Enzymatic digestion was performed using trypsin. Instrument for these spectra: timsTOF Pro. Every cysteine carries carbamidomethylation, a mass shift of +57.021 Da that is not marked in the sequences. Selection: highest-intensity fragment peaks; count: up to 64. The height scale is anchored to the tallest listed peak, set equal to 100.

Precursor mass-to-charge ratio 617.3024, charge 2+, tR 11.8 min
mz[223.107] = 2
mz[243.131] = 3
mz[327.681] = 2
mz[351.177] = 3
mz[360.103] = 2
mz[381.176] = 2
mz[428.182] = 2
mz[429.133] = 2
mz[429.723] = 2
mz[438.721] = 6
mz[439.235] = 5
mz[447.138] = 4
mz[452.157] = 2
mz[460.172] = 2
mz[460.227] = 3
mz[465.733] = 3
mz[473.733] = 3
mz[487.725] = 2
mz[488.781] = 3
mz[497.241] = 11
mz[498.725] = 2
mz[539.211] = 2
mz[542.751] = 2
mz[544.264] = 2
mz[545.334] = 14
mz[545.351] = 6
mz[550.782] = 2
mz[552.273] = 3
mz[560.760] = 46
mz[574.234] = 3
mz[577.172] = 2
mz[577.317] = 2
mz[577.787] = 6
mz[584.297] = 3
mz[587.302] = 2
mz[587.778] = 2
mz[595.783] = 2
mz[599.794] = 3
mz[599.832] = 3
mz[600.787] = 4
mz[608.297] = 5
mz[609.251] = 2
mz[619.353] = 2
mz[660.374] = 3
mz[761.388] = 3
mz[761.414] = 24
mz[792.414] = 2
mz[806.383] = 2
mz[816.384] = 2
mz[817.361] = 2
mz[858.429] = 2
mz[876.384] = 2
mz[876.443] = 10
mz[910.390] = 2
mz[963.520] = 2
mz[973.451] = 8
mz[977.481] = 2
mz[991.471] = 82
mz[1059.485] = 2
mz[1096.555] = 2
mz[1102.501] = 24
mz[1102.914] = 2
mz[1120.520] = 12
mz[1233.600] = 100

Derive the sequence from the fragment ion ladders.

The 2+ precursor at m/z 617.3024 corresponds to a neutral mass of 1232.590 Da.

y series from the C-terminal end, starting value H2O + H+ (19.018):
y? 545.334: +526.316 = residues left unassigned
y? 660.374: +115.040 = D
y? 761.414: +101.040 = T
y? 876.443: +115.029 = D
y? 991.471: +115.028 = a mass that would fit D
y? 1120.520: +129.049 = E
Subtracting the last y ion from MH+: 113.08 = L/I

The b-ion series, read from the N-terminus, with a start of 1.007 (one proton):
b2 243.131: +242.124 = possibly E + L/I, or K + N
b? 574.234: +331.103 = residues left unassigned
b? 817.361: +243.127 = possibly D + K, or R + S
b? 1059.485: +242.124 = possibly E + L/I, or K + N
Going from the last b ion to the whole peptide (MH+ minus water): 156.10 = R

Given the precursor mass, the b ion at 817.361 and the y ion at 545.334 break bonds that are 128.09 apart: K

Combined: LE[115.028]DTDK[242.124]R. These steps give only the mass of each gap. Each L may be isoleucine.

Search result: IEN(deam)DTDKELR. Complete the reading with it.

- N(deam): calculated 115.027, observed 115.028
- EL: calculated 242.127, observed 242.124
The peptide's calculated mass is 1232.588 Da.

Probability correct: 0.99
What each peak is:
mz,ion
243.131,b2+
360.103,EN(deam)D internal
429.723,y7-H2O++
438.721,y7++
447.138,N(deam)DTD internal
487.725,y8-NH3++
545.334,y4+
560.760,y9++
574.234,b5+
608.297,precursor-H2O++
660.374,y5+
761.414,y6+
817.361,b7+
858.429,y7-H2O+
876.443,y7+
973.451,y8-H2O+
991.471,y8+
1059.485,b9+
1102.501,y9-H2O+
1120.520,y9+
1233.600,precursor+